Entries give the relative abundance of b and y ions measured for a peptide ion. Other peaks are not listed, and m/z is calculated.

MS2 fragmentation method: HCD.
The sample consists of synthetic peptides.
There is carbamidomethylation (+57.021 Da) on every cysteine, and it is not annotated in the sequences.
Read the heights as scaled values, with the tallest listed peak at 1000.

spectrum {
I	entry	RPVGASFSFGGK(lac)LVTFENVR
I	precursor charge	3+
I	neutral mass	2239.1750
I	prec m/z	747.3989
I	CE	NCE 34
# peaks
175.119   482 y1, 274.187   102 y2, 388.230   158 y3, 517.273   169 y4, 632.328   72 b12++
664.341   303 y5, 715.389   95 b7, 765.389   1000 y6, 802.421   143 b8, 864.457   936 y7
944.484   88 y17++, 949.489   129 b9, 977.541   507 y8, 1006.510   88 b10, 1063.532   267 b11
1177.658   48 y9, 1234.679   81 y10, 1263.648   294 b12, 1291.700   91 y11, 1376.732   74 b13
}

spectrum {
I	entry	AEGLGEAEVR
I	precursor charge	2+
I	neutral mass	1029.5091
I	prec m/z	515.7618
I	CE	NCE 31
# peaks
175.119   516 y1, 201.087   528 b2, 258.108   426 b3, 274.187   219 y2, 330.669   20 y6++
371.193   61 b4, 387.211   110 y7++, 403.230   110 y3, 474.267   215 y4, 557.257   12 b6
603.310   104 y5, 628.294   53 b7, 660.331   1000 y6, 757.336   47 b8, 773.415   95 y7
830.437   957 y8, 856.405   6 b9, 959.479   26 y9
}

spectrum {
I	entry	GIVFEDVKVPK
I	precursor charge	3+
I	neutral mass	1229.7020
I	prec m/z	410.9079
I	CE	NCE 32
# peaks
147.113   307 y1, 171.113   834 b2, 244.166   575 y2, 270.181   127 b3, 285.702   37 y5++
343.234   305 y3, 407.737   139 y7++, 417.250   46 b4, 471.329   42 y4, 481.271   1000 y8++
530.805   770 y9++, 542.805   49 b10++, 570.397   74 y5, 661.319   45 b6, 685.424   426 y6
814.467   720 y7, 961.535   147 y8
}

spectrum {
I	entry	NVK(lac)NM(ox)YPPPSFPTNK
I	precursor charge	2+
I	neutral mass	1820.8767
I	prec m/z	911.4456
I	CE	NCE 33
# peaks
147.113   112 y1, 214.119   43 b2, 261.156   103 y2, 362.203   62 y3, 414.235   184 b3
459.256   333 y4, 528.278   47 b4, 675.313   75 b5, 790.409   141 y7, 887.462   375 y8
984.515   938 y9, 1147.578   1000 y10
}

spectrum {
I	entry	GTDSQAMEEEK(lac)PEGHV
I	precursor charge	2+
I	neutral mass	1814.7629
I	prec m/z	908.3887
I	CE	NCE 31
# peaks
159.076   115 b2, 255.145   81 y2, 274.103   46 b3, 312.167   252 y3, 361.135   71 b4
441.209   78 y4, 538.262   1000 y5, 560.231   20 b6, 691.272   7 b7, 738.378   90 y6
867.421   26 y7, 949.357   83 b9, 996.463   84 y8, 1125.506   90 y9, 1256.546   160 y10
1278.515   7 b11, 1327.583   269 y11, 1455.642   16 y12
}

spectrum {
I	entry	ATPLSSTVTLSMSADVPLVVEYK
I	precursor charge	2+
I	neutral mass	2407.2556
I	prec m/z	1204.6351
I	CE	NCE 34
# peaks
147.113   99 y1, 173.092   24 b2, 270.145   102 b3, 310.176   285 y2, 383.229   90 b4
439.219   174 y3, 470.261   90 b5, 538.287   347 y4, 637.356   161 y5, 658.341   38 b7
750.440   15 y6, 757.409   52 b8, 847.492   1000 y7, 858.457   34 b9, 946.561   202 y8
1061.588   91 y9, 1132.625   78 y10, 1219.657   174 y11, 1350.697   125 y12, 1437.729   219 y13
1550.813   73 y14, 1651.861   108 y15, 1750.930   21 y16
}